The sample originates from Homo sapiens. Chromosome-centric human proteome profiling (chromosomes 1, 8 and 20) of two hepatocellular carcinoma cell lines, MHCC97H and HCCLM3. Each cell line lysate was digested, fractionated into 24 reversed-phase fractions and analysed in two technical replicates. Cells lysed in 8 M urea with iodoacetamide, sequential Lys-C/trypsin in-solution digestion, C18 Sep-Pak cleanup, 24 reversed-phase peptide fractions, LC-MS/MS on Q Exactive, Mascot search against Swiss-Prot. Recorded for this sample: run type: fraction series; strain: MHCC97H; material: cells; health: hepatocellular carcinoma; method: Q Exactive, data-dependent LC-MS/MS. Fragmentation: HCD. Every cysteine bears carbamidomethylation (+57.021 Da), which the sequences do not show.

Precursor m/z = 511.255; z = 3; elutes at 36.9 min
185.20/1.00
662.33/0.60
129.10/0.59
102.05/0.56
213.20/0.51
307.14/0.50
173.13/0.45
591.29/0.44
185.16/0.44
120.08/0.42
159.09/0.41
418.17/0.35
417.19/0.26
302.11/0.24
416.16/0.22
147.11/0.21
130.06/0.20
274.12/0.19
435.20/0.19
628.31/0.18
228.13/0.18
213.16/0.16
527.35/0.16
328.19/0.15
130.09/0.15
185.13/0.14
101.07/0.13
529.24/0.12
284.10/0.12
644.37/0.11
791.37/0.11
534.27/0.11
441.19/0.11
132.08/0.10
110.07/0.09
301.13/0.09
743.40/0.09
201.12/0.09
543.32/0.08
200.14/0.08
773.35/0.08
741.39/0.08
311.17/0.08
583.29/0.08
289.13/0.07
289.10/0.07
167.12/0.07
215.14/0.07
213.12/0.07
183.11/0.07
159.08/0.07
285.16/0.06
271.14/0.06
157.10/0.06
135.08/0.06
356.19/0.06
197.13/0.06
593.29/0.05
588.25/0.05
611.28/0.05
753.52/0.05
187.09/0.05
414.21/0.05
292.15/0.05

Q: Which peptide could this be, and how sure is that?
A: LVDWNLEAGVQCK, probability 0.99

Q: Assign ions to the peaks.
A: 662.33 is y6; 129.10 is y1-18; 102.05 is imm E; 307.14 is y2; 591.29 is y5; 185.16 is a2; 159.09 is imm W; 418.17 is y3-17; 416.16 is int DWN; 147.11 is y1; 435.20 is y3; 628.31 is b5; 228.13 is int AGV; 213.16 is b2; 328.19 is b3; 130.09 is y1-17; 101.07 is imm Q; 529.24 is int DWNL; 791.37 is y7; 534.27 is y4; 741.39 is b6; 289.13 is y2-18; 285.16 is int GVQ; 356.19 is int AGVQ; 611.28 is b5-17; 414.21 is int WNL

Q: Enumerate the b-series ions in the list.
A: b2, b3, b5 and b6.